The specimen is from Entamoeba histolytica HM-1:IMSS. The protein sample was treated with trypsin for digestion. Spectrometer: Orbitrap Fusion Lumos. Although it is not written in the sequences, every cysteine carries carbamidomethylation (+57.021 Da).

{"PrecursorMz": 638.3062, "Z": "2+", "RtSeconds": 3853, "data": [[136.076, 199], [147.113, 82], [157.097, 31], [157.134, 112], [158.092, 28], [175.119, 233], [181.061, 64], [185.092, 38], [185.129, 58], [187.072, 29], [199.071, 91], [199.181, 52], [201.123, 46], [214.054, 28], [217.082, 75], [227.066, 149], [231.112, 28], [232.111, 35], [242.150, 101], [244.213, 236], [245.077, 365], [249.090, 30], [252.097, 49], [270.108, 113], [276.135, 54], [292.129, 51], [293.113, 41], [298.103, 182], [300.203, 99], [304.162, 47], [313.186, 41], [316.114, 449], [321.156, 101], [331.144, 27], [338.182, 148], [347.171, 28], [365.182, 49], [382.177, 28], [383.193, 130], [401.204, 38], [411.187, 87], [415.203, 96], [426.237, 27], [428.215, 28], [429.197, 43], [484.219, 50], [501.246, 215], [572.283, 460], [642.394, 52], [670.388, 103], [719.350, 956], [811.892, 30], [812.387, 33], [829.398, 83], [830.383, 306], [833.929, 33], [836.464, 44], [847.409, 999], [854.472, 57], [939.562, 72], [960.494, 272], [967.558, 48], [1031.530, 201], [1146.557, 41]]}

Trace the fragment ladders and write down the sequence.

Given a precursor m/z of 638.3062 and a charge of 2+, the neutral mass equals 1274.598 Da.

Reading from the C-terminal end, the y series starts at water plus a proton (19.018):
y1 175.119: +156.101 = R
y2 338.182: +163.063 = Y
y3 501.246: +163.064 = Y
y4 572.283: +71.037 = A
y5 719.350: +147.067 = F
y6 847.409: +128.059 = Q
y7 960.494: +113.085 = L/I
y8 1031.530: +71.036 = A
y9 1146.557: +115.027 = D
Last y -> MH+ (whole peptide): 129.05 = E

b series, reading in from the N-terminus, initial value a proton (1.007):
b2 245.077: +244.070 = a gap, perhaps D + E, or M(+15.99) + P
b3 316.114: +71.037 = A
b4 429.197: +113.083 = L/I

The matching sequence is EDALQFAYYR, which has a calculated mass of 1274.593 Da. The ladders do not distinguish L from I.

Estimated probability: 99%
Peak assignments:
m/z 136.076: Imm-Y
m/z 157.134: internal AL-28
m/z 158.092: y1-17
m/z 175.119: y1
m/z 185.129: internal AL
m/z 187.072: internal DA
m/z 217.082: a2
m/z 227.066: b2-18
m/z 242.150: internal LQ
m/z 245.077: b2
m/z 276.135: internal QF
m/z 298.103: b3-18
m/z 313.186: internal ALQ
m/z 316.114: b3
m/z 321.156: y2-17
m/z 338.182: y2
m/z 347.171: internal QFA
m/z 382.177: internal FAY
m/z 401.204: a4
m/z 411.187: b4-18
m/z 428.215: internal DALQ
m/z 429.197: b4
m/z 484.219: y3-17
m/z 501.246: y3
m/z 572.283: y4
m/z 719.350: y5
m/z 830.383: y6-17
m/z 847.409: y6
m/z 960.494: y7
m/z 1031.530: y8
m/z 1146.557: y9